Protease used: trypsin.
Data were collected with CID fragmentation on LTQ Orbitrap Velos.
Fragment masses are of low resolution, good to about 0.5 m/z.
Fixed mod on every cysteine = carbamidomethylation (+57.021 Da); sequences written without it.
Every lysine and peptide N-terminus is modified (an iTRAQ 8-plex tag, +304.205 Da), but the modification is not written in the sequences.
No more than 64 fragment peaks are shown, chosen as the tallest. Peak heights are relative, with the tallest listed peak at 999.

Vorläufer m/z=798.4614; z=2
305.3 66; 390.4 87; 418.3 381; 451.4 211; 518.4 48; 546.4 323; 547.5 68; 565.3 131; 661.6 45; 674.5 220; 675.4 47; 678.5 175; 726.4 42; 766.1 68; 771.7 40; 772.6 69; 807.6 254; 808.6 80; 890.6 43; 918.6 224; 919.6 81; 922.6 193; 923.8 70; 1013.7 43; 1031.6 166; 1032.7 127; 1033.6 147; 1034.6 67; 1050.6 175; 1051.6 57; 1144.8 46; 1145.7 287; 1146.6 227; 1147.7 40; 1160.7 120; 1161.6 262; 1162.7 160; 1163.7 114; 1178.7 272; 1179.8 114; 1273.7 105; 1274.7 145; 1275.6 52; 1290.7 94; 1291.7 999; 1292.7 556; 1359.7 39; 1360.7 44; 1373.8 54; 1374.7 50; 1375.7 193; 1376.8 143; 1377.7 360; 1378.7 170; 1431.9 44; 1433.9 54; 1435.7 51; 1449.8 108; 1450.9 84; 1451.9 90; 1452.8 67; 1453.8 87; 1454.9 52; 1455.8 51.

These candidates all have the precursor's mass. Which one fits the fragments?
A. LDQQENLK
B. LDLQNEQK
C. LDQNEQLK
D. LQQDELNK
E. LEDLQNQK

(D)

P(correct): 99%
Fragment matches:
y1 451.4
y2 565.3
y3 678.5
y4 807.6
y5 922.6
y6 1050.6
y7 1178.7
b1 418.3
b2 546.4
b3 674.5
b5 918.6
b6 1031.6
b7 1145.7
y3-NH3 661.6
y6-NH3 1033.6
y7-H2O 1160.7
y7-NH3 1161.6
b4-NH3 772.6
b6-H2O 1013.7
a1 390.4
a2 518.4
a5 890.6
b2 M+1 547.5
b3 M+1 675.4
y4 M+1 808.6
b5 M+1 919.6
b6 M+1 1032.7
y6-NH3 M+1 1034.6
y6 M+1 1051.6
b7 M+1 1146.6
y7-NH3 M+1 1162.7
y7 M+1 1179.8